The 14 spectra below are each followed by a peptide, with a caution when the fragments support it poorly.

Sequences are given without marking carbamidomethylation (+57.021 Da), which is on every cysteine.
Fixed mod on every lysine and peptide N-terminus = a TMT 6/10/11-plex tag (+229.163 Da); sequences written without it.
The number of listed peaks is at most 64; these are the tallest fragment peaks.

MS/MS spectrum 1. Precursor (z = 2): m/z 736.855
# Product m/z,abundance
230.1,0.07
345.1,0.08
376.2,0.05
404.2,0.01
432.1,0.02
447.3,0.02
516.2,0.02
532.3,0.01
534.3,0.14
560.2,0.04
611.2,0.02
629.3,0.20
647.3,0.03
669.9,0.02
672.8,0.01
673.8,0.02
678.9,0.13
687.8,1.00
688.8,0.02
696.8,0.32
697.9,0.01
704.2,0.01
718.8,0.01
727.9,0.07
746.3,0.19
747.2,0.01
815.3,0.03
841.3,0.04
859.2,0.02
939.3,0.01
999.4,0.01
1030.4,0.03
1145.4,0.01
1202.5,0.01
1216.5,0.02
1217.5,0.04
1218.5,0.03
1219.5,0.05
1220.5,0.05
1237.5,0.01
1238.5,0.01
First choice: DSQS[Phospho]PDSAK
Confidence: confident
Other candidates: none found
Calculated mass: 1471.6961 Da | Intensity explained: 67% | Precursor neutral mass: 1471.695 Da
Fragment assignments:
  687.8 p-H3PO4++
  629.3 b4-H3PO4+
  746.3 y5+
  534.3 y3+
  345.1 b1+
  727.9 p-H2O++
  376.2 y1+
  841.3 b6-H3PO4+
  560.2 b3+
  1030.4 y8-H3PO4+
  815.3 y6-H3PO4+
  432.1 b2+
  447.3 y2+
  747.2 y5+ iso1
  939.3 b6+
  999.4 b8-H3PO4+

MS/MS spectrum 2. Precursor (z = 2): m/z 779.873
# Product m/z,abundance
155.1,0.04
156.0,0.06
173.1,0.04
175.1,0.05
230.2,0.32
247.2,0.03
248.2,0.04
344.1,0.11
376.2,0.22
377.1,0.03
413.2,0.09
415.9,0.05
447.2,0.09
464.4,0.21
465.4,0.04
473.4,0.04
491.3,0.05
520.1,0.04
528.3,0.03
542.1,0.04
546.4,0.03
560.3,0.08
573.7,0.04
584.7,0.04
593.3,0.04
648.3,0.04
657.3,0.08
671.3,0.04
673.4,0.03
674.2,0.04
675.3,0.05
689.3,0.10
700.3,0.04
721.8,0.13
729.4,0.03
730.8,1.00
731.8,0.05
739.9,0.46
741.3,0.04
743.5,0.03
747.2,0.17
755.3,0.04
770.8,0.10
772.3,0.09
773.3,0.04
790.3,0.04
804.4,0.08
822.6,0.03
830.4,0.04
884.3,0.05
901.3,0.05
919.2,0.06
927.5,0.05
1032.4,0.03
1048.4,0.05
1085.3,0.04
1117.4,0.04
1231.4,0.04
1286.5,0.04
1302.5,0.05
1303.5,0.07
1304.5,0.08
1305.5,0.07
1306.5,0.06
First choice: NS[Phospho]EDDELAK
Confidence: confident
Other candidates: none found
Calculated mass: 1557.7329 Da | Intensity explained: 44% | Species: Homo sapiens | Precursor neutral mass: 1557.731 Da
Fragment assignments:
  730.8 p-H3PO4++
  376.2 y1+
  344.1 b1+
  689.3 y4+
  770.8 p-H2O++
  447.2 y2+
  413.2 b2-H3PO4+
  772.3 b5-H3PO4+
  657.3 b4-H3PO4+
  560.3 y3+
  804.4 y5+
  1048.4 y7+
  901.3 b6-H3PO4+
  1117.4 y8-H3PO4+
  671.3 y4-H2O+
  1085.3 b8-H3PO4+
  773.3 b5-H3PO4+ iso1
  755.3 b4+
  542.1 b3-H3PO4+
  377.1 y1+ iso1

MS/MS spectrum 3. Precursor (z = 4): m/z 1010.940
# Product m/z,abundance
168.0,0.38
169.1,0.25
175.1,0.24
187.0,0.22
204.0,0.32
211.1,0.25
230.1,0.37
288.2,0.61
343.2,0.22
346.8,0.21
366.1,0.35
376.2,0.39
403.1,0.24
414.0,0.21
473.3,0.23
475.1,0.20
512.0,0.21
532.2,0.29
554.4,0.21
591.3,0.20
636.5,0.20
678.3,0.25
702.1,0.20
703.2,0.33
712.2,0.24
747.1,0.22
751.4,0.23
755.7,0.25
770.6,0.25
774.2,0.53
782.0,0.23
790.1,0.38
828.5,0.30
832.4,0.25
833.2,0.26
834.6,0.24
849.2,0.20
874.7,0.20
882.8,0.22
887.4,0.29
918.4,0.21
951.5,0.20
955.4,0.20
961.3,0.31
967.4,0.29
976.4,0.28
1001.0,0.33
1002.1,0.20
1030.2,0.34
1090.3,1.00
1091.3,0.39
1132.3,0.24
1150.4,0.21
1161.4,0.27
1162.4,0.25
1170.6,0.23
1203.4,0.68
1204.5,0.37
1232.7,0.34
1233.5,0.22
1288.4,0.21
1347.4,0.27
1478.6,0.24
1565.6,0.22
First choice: TQEDEEEISTSPGVS[Phospho]EFVSDAFDACNLNQEDLR
Confidence: unlikely
Other candidates: TQEDEEEISTS[Phospho]PGVSEFVSDAFDACNLNQEDLR, unlikely; TQEDEEEISTSPGVSEFVS[Phospho]DAFDACNLNQEDLR, unlikely; TQEDEEEIS[Phospho]TSPGVSEFVSDAFDACNLNQEDLR, unlikely
Species: Homo sapiens | Precursor neutral mass: 4039.731 Da
Fragment assignments (top candidate):
  1090.3 b7+
  1203.4 b8+
  288.2 y2+
  774.2 y6+
  1091.3 b7+ iso1
  1204.5 b8+ iso1
  230.1 b2++
  703.2 b4+
  961.3 b6+
  532.2 y4+
  887.4 y7+
  1347.4 y11+
  1161.4 y9+
  1162.4 y9+ iso1
  832.4 b5+
  175.1 y1+
  1478.6 b11+
  403.1 y3+
  1565.6 y13+

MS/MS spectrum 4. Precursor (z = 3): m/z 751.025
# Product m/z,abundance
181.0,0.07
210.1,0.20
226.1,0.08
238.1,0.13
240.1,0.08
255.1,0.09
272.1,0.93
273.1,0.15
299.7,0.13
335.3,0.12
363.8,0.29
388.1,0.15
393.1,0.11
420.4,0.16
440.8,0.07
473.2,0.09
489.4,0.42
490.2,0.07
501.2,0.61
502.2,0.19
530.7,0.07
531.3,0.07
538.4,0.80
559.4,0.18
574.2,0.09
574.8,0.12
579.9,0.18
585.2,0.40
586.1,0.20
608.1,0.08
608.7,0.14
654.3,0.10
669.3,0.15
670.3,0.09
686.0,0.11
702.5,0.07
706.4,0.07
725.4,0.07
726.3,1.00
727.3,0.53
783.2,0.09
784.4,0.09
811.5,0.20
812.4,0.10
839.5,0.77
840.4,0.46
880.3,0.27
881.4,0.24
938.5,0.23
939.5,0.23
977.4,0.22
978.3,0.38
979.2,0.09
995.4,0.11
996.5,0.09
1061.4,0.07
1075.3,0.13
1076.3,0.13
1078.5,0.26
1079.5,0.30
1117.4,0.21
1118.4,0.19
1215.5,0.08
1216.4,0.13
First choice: ASLPAGLVGT[Phospho]PPES[Phospho]PSEPR
Confidence: confident
Other candidates: none found
Calculated mass: 2250.0537 Da | Intensity explained: 67% | Species: Homo sapiens | Precursor neutral mass: 2250.053 Da
Fragment assignments:
  726.3 b6+
  272.1 y2+
  538.4 y9++
  839.5 b7+
  501.2 b3+
  727.3 b6+ iso1
  840.4 b7+ iso1
  489.4 b9-H2O++ or y9-H3PO4++
  585.2 y5+
  978.3 y8+
  880.3 y8-H3PO4+
  938.5 b8+
  977.4 y9-H3PO4+
  811.5 a7+
  586.1 y5+ iso1
  502.2 b3+ iso1
  579.9 b10-H2O++ or y10-H3PO4++
  420.4 b7++
  669.3 b5+
  388.1 b2+
  1075.3 y9+
  335.3 b5++
  686.0 b12++
  654.3 y6-H3PO4+
  473.2 a3+
  979.2 y8+ iso1
  255.1 y2-NH3+
  1215.5 y11-H3PO4+
  440.8 y8-H3PO4++

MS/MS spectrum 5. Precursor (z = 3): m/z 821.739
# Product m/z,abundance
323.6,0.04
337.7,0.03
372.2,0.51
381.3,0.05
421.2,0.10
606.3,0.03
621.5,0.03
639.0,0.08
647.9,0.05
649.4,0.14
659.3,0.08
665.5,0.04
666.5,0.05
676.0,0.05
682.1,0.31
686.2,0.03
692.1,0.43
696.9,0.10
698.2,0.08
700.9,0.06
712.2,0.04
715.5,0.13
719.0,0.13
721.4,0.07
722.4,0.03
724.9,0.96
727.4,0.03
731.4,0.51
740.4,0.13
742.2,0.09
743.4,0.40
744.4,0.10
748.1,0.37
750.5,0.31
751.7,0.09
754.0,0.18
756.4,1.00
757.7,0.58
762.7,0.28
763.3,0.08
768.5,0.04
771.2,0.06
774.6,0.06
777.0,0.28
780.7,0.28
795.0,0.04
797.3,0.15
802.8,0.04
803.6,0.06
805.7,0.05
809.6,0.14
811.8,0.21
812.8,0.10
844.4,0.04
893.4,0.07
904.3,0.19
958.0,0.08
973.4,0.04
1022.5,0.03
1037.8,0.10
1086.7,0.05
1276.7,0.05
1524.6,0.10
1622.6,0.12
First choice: SKS[Phospho]PPKS[Phospho]PEEEGAVSS
Confidence: probable
Other candidates: S[Phospho]KSPPKS[Phospho]PEEEGAVSS, unlikely
Calculated mass: 2462.1952 Da | Intensity explained: 51% | Species: Homo sapiens | Precursor neutral mass: 2462.195 Da
Fragment assignments (top candidate):
  724.9 b13+++
  757.7 b14+++
  372.2 b3-H3PO4++
  731.4 b7-H3PO4++
  692.1 b13-H3PO4+++
  743.4 b3-H3PO4+
  682.1 b11+++
  811.8 y13++
  904.3 y9+
  1622.6 y13+
  696.9 b6++
  744.4 b3-H3PO4+ iso1
  1524.6 y13-H3PO4+
  421.2 b3++ or b4-H3PO4++
  1037.8 b13-H3PO4++
  958.0 b10++
  639.0 b10+++
  893.4 b9++
  1086.7 b13++
  647.9 b6-H3PO4++
  802.8 y13-H2O++
  844.4 b9-H3PO4++
  1022.5 b11++
  337.7 b2++

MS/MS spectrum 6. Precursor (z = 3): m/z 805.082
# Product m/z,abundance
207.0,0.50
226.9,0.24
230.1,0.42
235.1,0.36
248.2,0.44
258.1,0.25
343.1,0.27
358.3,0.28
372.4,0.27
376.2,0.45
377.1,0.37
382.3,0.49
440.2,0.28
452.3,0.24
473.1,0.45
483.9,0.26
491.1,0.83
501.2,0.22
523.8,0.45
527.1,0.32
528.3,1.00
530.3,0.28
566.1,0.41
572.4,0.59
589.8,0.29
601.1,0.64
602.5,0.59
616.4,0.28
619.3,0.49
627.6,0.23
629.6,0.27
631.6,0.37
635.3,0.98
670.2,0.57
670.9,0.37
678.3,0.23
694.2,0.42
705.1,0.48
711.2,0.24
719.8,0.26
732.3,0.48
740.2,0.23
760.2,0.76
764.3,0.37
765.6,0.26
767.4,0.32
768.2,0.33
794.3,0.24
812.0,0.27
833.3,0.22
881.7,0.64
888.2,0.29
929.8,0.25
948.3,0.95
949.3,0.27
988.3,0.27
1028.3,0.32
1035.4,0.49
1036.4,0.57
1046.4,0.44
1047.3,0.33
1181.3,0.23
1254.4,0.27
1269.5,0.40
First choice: QGLPS[Phospho]PPGTPHSPSYAGPK
Confidence: probable
Other candidates: QGLPSPPGT[Phospho]PHSPSYAGPK, unlikely
Calculated mass: 2412.2245 Da | Intensity explained: 36% | Species: Homo sapiens | Precursor neutral mass: 2412.224 Da
Fragment assignments (top candidate):
  528.3 b3+
  635.3 y10++
  948.3 y7+
  601.1 y4+
  572.4 b10-H3PO4++ or b9++
  1035.4 y8+
  523.8 b9-H3PO4++
  376.2 y1+
  473.1 y2+
  694.2 b5-H3PO4+
  1269.5 y10+
  764.3 y5+
  1028.3 y18++
  888.2 b7-H3PO4+
  530.3 y3+
  358.3 b1+ or y1-H2O+
  949.3 y7+ iso1
  629.6 y16+++
  833.3 y6-H2O+

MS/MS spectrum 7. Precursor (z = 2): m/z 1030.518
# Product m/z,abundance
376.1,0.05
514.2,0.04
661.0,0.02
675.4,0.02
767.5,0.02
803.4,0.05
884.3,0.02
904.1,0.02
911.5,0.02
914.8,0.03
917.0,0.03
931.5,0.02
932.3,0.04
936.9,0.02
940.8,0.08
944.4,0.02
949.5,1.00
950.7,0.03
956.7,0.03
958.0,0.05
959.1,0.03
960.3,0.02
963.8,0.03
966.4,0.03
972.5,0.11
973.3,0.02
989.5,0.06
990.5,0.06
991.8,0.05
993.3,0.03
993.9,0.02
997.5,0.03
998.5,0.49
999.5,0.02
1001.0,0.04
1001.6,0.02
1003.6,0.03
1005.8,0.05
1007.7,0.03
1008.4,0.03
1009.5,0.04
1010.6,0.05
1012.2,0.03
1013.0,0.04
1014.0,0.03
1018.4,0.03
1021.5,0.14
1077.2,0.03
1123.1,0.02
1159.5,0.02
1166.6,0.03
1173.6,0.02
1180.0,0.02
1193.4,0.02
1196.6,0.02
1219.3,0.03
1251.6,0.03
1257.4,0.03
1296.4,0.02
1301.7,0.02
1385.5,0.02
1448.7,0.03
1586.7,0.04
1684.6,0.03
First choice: TNS[Phospho]M[Oxidation]QQLEQWIK
Confidence: likely
Other candidates: T[Phospho]NSM[Oxidation]QQLEQWIK, unlikely
Species: Homo sapiens | Precursor neutral mass: 2059.021 Da
Fragment assignments (top candidate):
  1021.5 p-H2O++
  376.1 y1+
  803.4 y4+
  1586.7 b11-H3PO4+
  514.2 b3-H3PO4+
  932.3 y5+
  1448.7 y9+
  1684.6 b11+
  1257.4 b8+
  675.4 y3+
  1173.6 y7+
  1159.5 b8-H3PO4+
  1301.7 y8+
  1385.5 b9+

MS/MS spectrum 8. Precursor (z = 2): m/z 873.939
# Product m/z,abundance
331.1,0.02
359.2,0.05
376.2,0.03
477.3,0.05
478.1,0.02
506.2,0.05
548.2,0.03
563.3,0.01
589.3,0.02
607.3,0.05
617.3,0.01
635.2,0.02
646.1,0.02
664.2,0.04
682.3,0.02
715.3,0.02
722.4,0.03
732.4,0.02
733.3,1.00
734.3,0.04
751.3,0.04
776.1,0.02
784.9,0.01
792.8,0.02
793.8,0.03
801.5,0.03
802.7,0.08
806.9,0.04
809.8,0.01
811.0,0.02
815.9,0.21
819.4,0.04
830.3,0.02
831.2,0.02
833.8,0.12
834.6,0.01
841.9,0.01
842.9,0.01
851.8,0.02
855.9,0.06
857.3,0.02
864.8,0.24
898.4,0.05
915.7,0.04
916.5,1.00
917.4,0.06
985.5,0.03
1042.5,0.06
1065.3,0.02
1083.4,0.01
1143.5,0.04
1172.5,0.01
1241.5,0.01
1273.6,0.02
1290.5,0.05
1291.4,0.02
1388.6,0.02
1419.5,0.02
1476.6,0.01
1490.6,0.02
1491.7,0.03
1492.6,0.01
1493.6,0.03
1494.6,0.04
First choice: EFTGS[Phospho]PPSSATK
Confidence: probable
Other candidates: none found
Calculated mass: 1745.8643 Da | Intensity explained: 71% | Species: Homo sapiens | Precursor neutral mass: 1745.863 Da
Fragment assignments:
  733.3 b5-H3PO4+
  916.5 y7+
  864.8 p-H2O++
  1042.5 y9-H3PO4+
  917.4 y7+ iso1
  898.4 y7-H2O+
  607.3 b3+
  506.2 b2+
  477.3 y2+
  1290.5 y11-H3PO4+
  734.3 b5-H3PO4+ iso1
  819.4 y6+
  1143.5 y10-H3PO4+
  664.2 b4+
  376.2 y1+
  985.5 y8-H3PO4+
  722.4 y5+
  548.2 y3+
  801.5 y6-H2O+
  1388.6 y11+
  1291.4 y11-H3PO4+ iso1
  635.2 y4+
  830.3 b6-H3PO4+
  1273.6 b11-H3PO4+
  1172.5 b10-H3PO4+

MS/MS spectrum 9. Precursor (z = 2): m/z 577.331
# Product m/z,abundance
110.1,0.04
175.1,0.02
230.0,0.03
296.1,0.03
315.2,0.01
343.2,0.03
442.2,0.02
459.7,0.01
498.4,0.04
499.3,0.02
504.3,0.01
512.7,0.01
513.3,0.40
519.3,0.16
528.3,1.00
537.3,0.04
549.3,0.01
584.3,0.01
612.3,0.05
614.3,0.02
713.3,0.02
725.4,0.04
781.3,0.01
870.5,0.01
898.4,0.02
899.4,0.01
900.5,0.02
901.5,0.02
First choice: LVGIISS[Phospho]R
Confidence: possible
Other candidates: LVGIIS[Phospho]SR, possible
Species: Homo sapiens | Precursor neutral mass: 1152.647 Da
Fragment assignments (top candidate):
  528.3 p-H3PO4++
  612.3 b4+
  725.4 b5+
  343.2 b1+
  713.3 y7-H3PO4+
  614.3 y6-H3PO4+
  442.2 b2+
  175.1 y1+
  315.2 a1+

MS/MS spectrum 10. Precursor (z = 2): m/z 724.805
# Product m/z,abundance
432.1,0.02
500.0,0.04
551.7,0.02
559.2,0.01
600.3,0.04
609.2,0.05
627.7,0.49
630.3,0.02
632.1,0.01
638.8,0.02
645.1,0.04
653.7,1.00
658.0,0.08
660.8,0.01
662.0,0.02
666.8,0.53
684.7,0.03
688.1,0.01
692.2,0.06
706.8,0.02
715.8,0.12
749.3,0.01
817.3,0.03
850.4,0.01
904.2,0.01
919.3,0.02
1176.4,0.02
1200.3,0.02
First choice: no reliable match
Precursor neutral mass: 1447.595 Da

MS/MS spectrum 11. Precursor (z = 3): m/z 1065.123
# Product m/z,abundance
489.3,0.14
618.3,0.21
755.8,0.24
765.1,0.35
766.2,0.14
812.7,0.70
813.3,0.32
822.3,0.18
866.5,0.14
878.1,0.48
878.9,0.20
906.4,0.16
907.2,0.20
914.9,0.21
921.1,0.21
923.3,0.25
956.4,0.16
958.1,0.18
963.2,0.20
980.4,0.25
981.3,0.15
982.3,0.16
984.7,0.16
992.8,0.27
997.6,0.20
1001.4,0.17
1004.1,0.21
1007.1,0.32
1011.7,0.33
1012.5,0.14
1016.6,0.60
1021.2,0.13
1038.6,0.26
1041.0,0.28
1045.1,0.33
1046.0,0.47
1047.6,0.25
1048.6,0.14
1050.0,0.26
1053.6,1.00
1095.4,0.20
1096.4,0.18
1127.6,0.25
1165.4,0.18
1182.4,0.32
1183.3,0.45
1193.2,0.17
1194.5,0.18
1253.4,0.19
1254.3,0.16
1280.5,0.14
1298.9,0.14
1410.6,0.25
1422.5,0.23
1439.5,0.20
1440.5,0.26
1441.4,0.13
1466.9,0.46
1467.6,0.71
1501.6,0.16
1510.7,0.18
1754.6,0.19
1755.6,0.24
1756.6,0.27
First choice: M[Oxidation]M[Oxidation]S[Phospho]TESANSFTLIGEASDGGTM[Oxidation]ENLSR
Confidence: unlikely
Other candidates: M[Oxidation]M[Oxidation]STES[Phospho]ANSFTLIGEASDGGTM[Oxidation]ENLSR, unlikely; M[Oxidation]M[Oxidation]STESANS[Phospho]FTLIGEASDGGTM[Oxidation]ENLSR, unlikely; M[Oxidation]M[Oxidation]ST[Phospho]ESANSFTLIGEASDGGTM[Oxidation]ENLSR, unlikely
Species: Homo sapiens | Precursor neutral mass: 3192.347 Da
Fragment assignments (top candidate):
  878.1 b13++
  1466.9 b25++
  765.1 y6+
  1182.4 y11+
  1041.0 b17-H2O++
  1050.0 b17++
  923.3 y8+
  980.4 y9+
  1755.6 b13+ iso1
  1422.5 y14-NH3+
  618.3 y5+
  921.1 b5+
  1095.4 y10+
  1439.5 y14+
  963.2 y9-NH3+
  1253.4 y12+
  1754.6 b13+
  1165.4 y11-NH3+ or a8+
  1193.2 b8+
  1001.4 y19++ or b17-H3PO4++
  906.4 b14++
  1254.3 y12+ iso1
  766.2 y6+ iso1
  1280.5 b9+
  489.3 y4+
  866.5 y7+

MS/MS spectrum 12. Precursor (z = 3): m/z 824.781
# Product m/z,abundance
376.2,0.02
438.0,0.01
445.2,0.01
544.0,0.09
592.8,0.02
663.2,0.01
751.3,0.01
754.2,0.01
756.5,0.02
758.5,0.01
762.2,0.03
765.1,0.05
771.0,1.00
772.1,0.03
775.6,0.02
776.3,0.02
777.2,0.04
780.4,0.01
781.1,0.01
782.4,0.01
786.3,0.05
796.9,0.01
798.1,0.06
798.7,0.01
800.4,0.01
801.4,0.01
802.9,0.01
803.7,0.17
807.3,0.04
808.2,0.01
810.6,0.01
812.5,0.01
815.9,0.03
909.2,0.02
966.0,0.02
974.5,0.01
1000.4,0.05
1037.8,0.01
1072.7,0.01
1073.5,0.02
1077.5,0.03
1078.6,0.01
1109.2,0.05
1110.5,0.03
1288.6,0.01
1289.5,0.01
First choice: none found
Precursor neutral mass: 2471.321 Da

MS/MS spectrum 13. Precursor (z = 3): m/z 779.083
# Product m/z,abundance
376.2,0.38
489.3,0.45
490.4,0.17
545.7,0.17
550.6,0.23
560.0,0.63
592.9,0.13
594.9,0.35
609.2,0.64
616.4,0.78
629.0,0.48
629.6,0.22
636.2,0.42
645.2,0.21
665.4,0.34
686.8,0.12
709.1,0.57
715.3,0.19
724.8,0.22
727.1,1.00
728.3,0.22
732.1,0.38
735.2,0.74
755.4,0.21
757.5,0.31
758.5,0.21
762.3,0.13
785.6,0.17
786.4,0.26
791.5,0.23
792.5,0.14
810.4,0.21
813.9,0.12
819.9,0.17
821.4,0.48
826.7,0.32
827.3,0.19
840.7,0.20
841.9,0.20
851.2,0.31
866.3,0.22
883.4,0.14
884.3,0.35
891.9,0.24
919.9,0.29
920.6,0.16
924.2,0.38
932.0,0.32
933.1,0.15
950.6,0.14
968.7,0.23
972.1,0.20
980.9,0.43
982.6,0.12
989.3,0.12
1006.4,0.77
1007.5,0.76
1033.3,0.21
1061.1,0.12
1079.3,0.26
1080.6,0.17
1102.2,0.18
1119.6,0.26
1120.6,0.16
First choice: TS[Phospho]WAGAPVHLGQGQFLK
Confidence: probable
Other candidates: T[Phospho]SWAGAPVHLGQGQFLK, unlikely
Calculated mass: 2334.2291 Da | Intensity explained: 44% | Species: Homo sapiens | Precursor neutral mass: 2334.227 Da
Fragment assignments (top candidate):
  727.1 y11++
  616.4 b10-H3PO4++
  1006.4 y7+
  609.2 b9++
  560.0 b9-H3PO4++ or y8++
  821.4 y5+
  629.0 y9++
  489.3 y2+
  980.9 b16++
  924.2 b15++
  376.2 y1+
  665.4 b10++
  826.7 y14++
  1119.6 y8+
  1079.3 b8+
  786.4 b13++
  755.4 b4+
  490.4 y2+ iso1
  1120.6 y8+ iso1
  883.4 b6+

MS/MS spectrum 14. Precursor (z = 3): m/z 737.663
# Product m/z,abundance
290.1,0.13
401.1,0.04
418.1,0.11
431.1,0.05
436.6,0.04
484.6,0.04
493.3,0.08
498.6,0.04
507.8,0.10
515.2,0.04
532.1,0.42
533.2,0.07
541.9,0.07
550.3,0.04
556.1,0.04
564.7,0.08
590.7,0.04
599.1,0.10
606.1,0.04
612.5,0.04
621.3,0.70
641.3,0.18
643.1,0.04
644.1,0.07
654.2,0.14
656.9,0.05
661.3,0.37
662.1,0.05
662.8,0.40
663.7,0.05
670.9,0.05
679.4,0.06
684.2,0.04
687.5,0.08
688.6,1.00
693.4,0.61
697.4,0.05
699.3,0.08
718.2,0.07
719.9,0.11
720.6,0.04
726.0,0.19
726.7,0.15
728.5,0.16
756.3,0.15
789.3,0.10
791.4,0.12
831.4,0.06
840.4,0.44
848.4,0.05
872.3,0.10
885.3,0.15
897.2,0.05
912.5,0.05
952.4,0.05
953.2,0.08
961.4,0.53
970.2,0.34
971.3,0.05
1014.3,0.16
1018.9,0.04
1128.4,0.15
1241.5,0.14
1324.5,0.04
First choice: not identified
Precursor neutral mass: 2209.967 Da

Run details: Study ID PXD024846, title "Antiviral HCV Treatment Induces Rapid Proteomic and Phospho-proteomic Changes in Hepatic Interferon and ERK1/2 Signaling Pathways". The origin of the sample is Homo sapiens. The instrument was Orbitrap Fusion. Fragment tolerance: 0.5 m/z.